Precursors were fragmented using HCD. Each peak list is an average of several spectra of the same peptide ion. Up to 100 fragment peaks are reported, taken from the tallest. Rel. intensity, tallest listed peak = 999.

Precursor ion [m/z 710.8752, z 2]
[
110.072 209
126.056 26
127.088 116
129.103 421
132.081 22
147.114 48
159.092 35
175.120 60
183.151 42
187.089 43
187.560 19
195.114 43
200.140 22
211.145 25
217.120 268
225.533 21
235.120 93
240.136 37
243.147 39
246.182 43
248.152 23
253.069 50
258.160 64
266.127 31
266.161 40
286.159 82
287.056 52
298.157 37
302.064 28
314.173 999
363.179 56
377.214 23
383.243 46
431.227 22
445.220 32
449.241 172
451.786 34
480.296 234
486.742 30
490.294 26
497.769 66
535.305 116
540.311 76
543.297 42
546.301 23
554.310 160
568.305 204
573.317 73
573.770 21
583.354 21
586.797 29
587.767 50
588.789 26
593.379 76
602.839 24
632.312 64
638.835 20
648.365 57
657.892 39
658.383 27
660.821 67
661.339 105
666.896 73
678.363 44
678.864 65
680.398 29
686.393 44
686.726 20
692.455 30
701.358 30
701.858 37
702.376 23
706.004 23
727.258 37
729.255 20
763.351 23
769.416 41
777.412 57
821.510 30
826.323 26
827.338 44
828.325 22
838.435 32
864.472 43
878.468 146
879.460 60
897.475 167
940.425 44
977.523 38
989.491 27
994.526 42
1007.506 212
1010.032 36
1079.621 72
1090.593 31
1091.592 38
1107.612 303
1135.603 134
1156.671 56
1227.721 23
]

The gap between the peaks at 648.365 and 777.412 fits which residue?
Delta = 129.047; match: glutamate (E) (residue mass 129.043).

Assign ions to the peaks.
y1 = 175.120; y3 = 377.214; y4 = 490.294; y6 = 648.365; y7 = 777.412; y8 = 878.468; y9 = 1007.506; y10 = 1135.603; y10^2 = 568.305; y11^2 = 661.339; b2 = 286.159; b4 = 543.297; b10^2 = 573.317; y8-NH3^2 = 431.227; y9-H2O = 989.491; a2 = 258.160; precursor-H2O^2 = 701.858; precursor-NH3^2 = 702.376; immonium W = 159.092; y8+i = 879.460

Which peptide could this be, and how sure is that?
{"VWKETESALTTR": 0.99}

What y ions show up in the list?
y1, y3, y4, y6, y7, y8, y9, y10 and y11.

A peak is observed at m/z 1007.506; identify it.
Identity of m/z 1007.506: y9 - the last 9 residues (ETESALTTR), charge 1+.

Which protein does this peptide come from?
Multifunctional CCA protein (cca, P06961), residues 177 to 188.

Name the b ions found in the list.
b2, b4 and b10.